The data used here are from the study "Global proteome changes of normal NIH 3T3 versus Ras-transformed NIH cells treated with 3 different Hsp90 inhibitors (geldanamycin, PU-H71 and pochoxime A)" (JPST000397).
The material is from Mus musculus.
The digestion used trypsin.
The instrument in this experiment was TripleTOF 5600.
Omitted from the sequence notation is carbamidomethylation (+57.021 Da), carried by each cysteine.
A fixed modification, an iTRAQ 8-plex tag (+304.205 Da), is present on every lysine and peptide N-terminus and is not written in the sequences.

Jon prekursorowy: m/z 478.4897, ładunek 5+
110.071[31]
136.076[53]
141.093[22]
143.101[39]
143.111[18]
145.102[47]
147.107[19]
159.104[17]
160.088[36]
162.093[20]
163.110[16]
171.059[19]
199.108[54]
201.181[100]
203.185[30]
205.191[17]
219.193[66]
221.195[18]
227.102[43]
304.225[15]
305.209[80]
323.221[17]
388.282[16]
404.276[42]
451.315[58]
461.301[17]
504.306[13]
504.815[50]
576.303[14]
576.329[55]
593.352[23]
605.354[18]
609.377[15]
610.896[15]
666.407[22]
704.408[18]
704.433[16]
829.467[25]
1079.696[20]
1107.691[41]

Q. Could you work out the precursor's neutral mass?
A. 2387.412 Da, where the mass equals 5 times (m/z − 1.00728).

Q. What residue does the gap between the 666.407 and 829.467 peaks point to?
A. The match is tyrosine (Y): gap 163.060, residue mass 163.063.

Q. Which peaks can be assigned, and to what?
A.
ion	m/z
imm(Y)	136.076
whole tag	305.209
b1	404.276
y1	451.315
b2	461.301
b4²⁺	504.815
y8-NH3²⁺	576.303
b3	576.329
int(GDK)	605.354
y3	609.377
b6²⁺	610.896
y4	666.407
y5	829.467
a5	1079.696
b5	1107.691

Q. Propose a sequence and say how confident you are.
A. VGDKVLLPEYGGTK
Probability: 99%

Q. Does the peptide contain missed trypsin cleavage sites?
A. Yes: after K4 (1 in all).

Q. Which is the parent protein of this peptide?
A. 10 kDa heat shock protein, mitochondrial (Hspe1, Q64433), residues 67 to 80; the same sequence is also encoded elsewhere (other genes: 1).

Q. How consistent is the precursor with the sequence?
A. The mass error is -3.0 ppm, as the calculated m/z is 478.4911.